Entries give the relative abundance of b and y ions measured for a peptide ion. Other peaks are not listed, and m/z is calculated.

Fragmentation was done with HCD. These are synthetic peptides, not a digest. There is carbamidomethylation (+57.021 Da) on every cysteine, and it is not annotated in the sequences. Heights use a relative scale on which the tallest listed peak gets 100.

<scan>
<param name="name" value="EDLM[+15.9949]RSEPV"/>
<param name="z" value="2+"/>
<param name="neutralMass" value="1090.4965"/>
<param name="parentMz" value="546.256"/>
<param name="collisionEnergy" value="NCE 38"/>
<mz_array>215.139 877.372 245.077 587.315 734.350 748.329 847.434 118.086 661.297 358.161 962.461</mz_array>
<intensity_array>100 14 7 6 5 4 4 2 2 1 1</intensity_array>
<ann>"y2" "b7" "b2" "y5" "y6" "b6" "y7" "y1" "b5" "b3" "y8"</ann>
</scan>

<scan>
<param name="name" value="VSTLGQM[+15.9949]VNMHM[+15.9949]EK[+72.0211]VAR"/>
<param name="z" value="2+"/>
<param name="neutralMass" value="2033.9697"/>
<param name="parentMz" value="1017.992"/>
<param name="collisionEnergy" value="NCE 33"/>
<mz_array>246.156 545.341 175.119 1203.561 674.383 958.477 733.355 288.155 821.419 345.224 1302.629 1089.518</mz_array>
<intensity_array>100 100 96 92 77 76 53 49 48 47 45 41</intensity_array>
<ann>"y2" "y4" "y1" "y9" "y5" "y7" "b7" "b3" "y6" "y3" "y10" "y8"</ann>
</scan>

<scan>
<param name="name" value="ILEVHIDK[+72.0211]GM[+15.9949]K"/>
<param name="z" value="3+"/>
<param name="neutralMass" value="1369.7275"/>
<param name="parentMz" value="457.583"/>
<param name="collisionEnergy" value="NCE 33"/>
<mz_array>458.731 779.397 666.313 916.456 147.113 551.286 508.266 227.175 351.170 572.787 592.345 1015.524 294.148 353.218 356.218</mz_array>
<intensity_array>100 67 54 47 45 33 29 26 22 20 14 12 11 3 3</intensity_array>
<ann>"y7++" "y6" "y5" "y7" "y1" "y4" "y8++" "b2" "y3" "y9++" "b5" "y8" "y2" "b6++" "b3"</ann>
</scan>

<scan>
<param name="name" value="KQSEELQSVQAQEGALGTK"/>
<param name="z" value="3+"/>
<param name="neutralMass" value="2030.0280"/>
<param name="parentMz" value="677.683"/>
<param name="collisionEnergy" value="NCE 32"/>
<mz_array>874.463 546.325 1002.521 715.362 675.367 602.278 803.426 305.182 930.453 843.421 418.266 1029.521 465.730 844.429 147.113 422.214 1188.622 489.303 248.160 344.193 473.235 358.185 614.812 1101.590 257.161 1157.580 402.217 501.764 1228.617 301.643 515.264 579.293 437.735 551.299 743.363 863.934</mz_array>
<intensity_array>100 77 77 61 60 57 51 46 44 36 35 25 21 16 13 13 13 12 11 10 10 9 8 8 7 7 5 4 4 3 3 3 2 2 2 2</intensity_array>
<ann>"y9" "y6" "y10" "b6" "y7" "b5" "y8" "y3" "b8" "b7" "y4" "b9" "b8++" "y16++" "y1" "b7++" "y12" "y5" "y2" "b3" "b4" "b6++" "b11++" "y11" "b2" "b10" "y8++" "y10++" "b11" "b5++" "b9++" "b10++" "y9++" "y11++" "b13++" "b16++"</ann>
</scan>

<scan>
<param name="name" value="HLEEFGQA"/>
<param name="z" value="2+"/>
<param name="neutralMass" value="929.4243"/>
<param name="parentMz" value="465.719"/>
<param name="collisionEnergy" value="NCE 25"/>
<mz_array>656.304 509.235 713.325 357.166 841.384 251.150 328.656 380.193 218.114 275.135 421.196</mz_array>
<intensity_array>100 67 67 27 20 17 17 7 6 4 3</intensity_array>
<ann>"b5" "b4" "b6" "b6++" "b7" "b2" "b5++" "b3" "y2" "y3" "b7++"</ann>
</scan>

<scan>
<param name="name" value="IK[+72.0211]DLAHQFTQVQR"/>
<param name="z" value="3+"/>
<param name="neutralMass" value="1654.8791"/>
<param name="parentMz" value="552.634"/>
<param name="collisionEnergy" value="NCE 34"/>
<mz_array>778.421 906.479 771.905 631.352 671.847 522.273 429.234 1043.538 175.119 530.305 314.207 1114.575 557.791 303.178 614.333 402.246 439.740 750.414 613.356 513.274 542.318 375.711 1227.659 878.473</mz_array>
<intensity_array>100 93 78 63 52 50 39 38 25 20 19 17 16 14 14 13 13 12 11 7 6 5 4 2</intensity_array>
<ann>"y6" "y7" "y12++" "y5" "y11++" "y8++" "b3" "y8" "y1" "y4" "b2" "y9" "y9++" "y2" "y10++" "y3" "b7++" "b6" "b5" "b8++" "b4" "b6++" "y10" "b7"</ann>
</scan>

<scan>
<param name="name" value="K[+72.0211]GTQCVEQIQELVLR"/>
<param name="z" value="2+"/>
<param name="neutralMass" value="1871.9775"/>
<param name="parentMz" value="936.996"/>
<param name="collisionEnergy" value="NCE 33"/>
<mz_array>1127.642 1226.710 757.457 998.599 870.541 359.193 258.145 175.119 387.271 288.203 500.355 629.398 487.251 1672.869</mz_array>
<intensity_array>100 56 49 49 40 31 27 23 21 20 20 19 14 8</intensity_array>
<ann>"y9" "y10" "y6" "y8" "y7" "b3" "b2" "y1" "y3" "y2" "y4" "y5" "b4" "y14"</ann>
</scan>

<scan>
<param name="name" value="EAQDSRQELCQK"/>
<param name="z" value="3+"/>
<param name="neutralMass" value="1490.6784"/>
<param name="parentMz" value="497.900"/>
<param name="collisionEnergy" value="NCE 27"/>
<mz_array>582.277 524.764 646.307 548.286 435.202 481.248 681.825 677.329 147.113 201.087 274.647 275.171 805.387</mz_array>
<intensity_array>100 54 40 14 12 10 10 7 5 2 2 2 2</intensity_array>
<ann>"y9++" "y8++" "y10++" "y4" "y3" "y7++" "y11++" "y5" "y1" "b2" "y4++" "y2" "y6"</ann>
</scan>

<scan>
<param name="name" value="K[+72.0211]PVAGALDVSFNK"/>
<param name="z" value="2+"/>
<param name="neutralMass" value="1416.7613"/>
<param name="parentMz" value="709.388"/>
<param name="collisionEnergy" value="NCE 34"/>
<mz_array>397.245 147.113 950.494 298.176 495.256 1021.531 261.156 408.224</mz_array>
<intensity_array>100 82 36 35 35 34 26 16</intensity_array>
<ann>"b3" "y1" "y9" "b2" "y4" "y10" "y2" "y3"</ann>
</scan>

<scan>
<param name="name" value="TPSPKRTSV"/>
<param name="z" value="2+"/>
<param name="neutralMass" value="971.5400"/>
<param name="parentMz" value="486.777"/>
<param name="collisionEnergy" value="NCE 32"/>
<mz_array>687.415 774.447 387.727 436.253 344.211 199.108 871.500 590.362 286.140 428.238 462.267 205.118 295.685 334.198</mz_array>
<intensity_array>100 79 67 64 34 30 13 11 10 10 7 2 1 1</intensity_array>
<ann>"y6" "y7" "y7++" "y8++" "y6++" "b2" "y8" "y5" "b3" "b8++" "y4" "y2" "y5++" "b6++"</ann>
</scan>